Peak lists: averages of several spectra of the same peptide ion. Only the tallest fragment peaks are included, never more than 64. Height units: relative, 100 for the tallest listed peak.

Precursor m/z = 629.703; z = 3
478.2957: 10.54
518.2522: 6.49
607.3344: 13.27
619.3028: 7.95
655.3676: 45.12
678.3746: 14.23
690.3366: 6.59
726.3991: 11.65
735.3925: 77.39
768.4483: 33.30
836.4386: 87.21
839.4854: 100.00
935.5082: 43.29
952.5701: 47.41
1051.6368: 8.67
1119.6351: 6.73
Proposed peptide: KAVLQDIAIVTGAEFLAK
Conf.: 0.99
Formula: C87H147N21O25; Matched intensity: 92%
Peak annotations:
839.4854,b8
836.4386,y8
735.3925,y7
952.5701,b9
655.3676,b6
935.5082,y9
768.4483,b7
678.3746,y6
607.3344,y5
478.2957,y4
1051.6368,b10

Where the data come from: Species: Zea mays. Fragmentation mode: CID.